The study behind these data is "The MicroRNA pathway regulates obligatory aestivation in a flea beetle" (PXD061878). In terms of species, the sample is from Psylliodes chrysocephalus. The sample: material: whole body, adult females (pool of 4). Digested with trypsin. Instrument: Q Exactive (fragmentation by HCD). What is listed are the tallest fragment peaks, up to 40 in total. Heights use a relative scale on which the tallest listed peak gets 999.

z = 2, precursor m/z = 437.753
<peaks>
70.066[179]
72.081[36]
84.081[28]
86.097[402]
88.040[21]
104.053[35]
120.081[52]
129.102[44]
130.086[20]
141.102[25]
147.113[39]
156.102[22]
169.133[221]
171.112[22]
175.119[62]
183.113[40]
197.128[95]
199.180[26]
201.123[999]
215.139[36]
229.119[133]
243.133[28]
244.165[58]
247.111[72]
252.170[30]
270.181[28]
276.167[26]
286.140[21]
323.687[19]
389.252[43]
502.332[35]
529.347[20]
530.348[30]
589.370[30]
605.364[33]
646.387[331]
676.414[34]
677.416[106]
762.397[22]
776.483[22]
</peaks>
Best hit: DIGSLLTR (0.99)
Theoretical neutral mass: 873.4920 Da; Intensity explained: 64%; Bond coverage: 6 of 7; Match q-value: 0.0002; Measured neutral mass: 873.491 Da; Stretches of unproven order: D1-I2
Explained peaks: 175.119 is y1, 276.167 is y2, 389.252 is y3, 502.332 is y4, 589.370 is y5, 646.387 is y6, 229.119 is b2, 286.140 is b3, 88.040 is a1, 201.123 is a2, 171.112 is internal IG, 197.128 is internal LT-H2O, 215.139 is internal LT, 86.097 is imm L/I